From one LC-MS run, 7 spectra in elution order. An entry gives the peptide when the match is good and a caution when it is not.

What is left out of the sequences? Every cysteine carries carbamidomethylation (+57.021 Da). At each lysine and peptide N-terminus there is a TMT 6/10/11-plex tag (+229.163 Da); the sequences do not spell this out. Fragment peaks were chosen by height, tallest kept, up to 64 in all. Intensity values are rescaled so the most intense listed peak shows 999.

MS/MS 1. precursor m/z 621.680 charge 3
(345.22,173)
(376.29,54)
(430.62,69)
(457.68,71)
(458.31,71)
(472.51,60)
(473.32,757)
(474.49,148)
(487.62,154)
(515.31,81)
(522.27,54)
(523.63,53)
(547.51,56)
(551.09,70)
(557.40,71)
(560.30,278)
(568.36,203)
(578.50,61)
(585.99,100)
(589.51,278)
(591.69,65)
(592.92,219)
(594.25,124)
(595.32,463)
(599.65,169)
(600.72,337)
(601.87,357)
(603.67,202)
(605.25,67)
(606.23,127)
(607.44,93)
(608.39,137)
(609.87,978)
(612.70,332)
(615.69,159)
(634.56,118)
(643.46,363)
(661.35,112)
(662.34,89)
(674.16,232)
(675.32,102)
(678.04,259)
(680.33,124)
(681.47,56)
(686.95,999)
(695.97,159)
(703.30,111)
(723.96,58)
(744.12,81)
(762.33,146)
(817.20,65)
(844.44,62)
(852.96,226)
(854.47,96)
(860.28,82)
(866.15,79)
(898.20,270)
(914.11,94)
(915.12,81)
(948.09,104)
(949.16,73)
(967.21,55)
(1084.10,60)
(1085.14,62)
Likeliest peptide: EGSTQQLQTTSPK
Reliability: very likely
Intensity explained: 37% | Protein: RNA-binding protein 26 (RBM26, Q5T8P6) | Position in protein: 606-618
Assigned peaks: y1 at 376.29 | y2 at 473.32 | y3 at 560.30 | y4 at 661.35 | y5 at 762.33 | b6 at 860.28 | b6^2 at 430.62 | b7^2 at 487.62 | b9^2 at 601.87 | b11^2 at 695.97 | y8-18^2 at 557.40 | b9-18^2 at 592.92 | b10-18^2 at 643.46 | b11-18^2 at 686.95 | parent-18^3 at 615.69 | y2 isotope at 474.49

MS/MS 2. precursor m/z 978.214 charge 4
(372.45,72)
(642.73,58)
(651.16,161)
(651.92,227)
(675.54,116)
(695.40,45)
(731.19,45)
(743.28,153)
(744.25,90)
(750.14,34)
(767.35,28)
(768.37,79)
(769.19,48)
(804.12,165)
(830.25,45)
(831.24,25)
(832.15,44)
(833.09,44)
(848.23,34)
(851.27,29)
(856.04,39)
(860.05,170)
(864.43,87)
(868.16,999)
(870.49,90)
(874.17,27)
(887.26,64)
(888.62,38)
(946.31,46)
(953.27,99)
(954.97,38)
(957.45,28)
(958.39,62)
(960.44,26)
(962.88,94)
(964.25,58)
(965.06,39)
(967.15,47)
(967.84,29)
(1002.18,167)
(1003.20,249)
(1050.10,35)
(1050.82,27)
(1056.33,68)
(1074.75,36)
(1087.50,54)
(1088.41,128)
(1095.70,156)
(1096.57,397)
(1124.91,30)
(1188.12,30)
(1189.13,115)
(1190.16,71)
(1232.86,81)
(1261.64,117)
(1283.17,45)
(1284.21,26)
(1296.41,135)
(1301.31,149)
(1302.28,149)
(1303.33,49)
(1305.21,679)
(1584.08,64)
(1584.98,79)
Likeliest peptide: none found

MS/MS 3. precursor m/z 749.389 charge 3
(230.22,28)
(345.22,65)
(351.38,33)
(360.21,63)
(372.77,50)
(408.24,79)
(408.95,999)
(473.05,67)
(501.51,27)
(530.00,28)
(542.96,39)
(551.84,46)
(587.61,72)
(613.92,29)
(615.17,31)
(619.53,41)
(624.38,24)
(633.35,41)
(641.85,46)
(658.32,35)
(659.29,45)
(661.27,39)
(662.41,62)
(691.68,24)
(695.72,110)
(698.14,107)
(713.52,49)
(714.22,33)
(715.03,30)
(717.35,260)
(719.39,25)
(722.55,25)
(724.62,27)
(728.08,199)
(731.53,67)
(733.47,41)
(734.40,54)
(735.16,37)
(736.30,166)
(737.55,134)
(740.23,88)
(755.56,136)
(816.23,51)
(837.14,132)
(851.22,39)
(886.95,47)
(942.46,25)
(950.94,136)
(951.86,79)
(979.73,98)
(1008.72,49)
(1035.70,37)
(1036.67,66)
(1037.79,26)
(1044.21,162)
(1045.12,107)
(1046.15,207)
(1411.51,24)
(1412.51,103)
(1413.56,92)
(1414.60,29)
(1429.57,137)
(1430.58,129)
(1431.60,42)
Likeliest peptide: no confident match

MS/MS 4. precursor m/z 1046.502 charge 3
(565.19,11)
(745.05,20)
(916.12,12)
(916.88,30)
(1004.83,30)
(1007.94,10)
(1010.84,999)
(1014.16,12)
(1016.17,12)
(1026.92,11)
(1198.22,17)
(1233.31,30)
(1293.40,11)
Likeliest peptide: unknown

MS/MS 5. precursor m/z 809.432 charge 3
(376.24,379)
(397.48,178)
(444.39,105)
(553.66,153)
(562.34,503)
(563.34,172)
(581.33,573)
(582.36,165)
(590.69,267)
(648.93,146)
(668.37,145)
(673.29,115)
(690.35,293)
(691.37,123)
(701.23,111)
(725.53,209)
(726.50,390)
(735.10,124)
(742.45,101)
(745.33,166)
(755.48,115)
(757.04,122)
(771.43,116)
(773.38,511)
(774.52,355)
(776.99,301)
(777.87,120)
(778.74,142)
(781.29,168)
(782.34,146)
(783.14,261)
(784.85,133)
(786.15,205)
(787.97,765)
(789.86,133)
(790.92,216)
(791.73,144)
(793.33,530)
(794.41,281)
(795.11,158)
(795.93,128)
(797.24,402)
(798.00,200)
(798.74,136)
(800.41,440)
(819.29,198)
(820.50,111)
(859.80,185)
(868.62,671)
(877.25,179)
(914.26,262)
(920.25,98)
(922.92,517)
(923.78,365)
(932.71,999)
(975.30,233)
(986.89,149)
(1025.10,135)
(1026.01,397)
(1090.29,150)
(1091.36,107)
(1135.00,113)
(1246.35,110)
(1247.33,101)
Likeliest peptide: none found

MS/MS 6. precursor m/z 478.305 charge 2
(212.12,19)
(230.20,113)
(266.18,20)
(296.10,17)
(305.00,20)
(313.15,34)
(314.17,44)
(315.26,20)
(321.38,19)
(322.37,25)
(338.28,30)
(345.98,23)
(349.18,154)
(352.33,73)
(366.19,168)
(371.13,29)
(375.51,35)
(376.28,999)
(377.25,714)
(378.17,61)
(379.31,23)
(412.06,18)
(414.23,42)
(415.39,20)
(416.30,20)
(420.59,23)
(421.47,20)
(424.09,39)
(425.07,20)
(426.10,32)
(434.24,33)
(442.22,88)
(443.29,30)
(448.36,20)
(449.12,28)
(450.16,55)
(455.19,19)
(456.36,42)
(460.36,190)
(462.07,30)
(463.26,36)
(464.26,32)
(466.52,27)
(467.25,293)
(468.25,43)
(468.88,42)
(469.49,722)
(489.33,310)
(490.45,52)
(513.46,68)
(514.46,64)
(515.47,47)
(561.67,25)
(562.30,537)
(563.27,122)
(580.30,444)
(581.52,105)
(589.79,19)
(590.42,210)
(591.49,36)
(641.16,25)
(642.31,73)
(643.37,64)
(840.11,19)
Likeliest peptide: not identified

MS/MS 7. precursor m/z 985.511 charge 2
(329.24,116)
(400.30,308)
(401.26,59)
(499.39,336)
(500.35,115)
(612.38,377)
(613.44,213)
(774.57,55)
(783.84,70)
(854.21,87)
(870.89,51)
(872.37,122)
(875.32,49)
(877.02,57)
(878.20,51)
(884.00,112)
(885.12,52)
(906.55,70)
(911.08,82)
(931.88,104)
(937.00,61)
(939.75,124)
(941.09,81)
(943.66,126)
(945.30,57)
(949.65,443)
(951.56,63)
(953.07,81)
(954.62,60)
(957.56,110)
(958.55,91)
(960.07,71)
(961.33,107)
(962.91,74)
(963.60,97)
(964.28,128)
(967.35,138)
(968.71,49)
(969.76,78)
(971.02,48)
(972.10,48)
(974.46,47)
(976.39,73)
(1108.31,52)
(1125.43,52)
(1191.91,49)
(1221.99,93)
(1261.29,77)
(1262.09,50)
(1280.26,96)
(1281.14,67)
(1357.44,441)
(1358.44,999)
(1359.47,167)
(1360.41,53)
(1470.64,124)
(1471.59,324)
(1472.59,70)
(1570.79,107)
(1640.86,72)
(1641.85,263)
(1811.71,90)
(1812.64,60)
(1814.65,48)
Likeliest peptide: not identified

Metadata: This one is from Homo sapiens. The sample: run type: fraction series; material: hiPSC-derived pancreatic endocrine cells and adult pancreatic islets (mixed in TMT pool); extract: basic pH reversed-phase peptide fraction. The digestion used trypsin. MS/MS on Orbitrap Fusion, fragmentation by CID. MS2 resolution: low (0.5 m/z tolerance).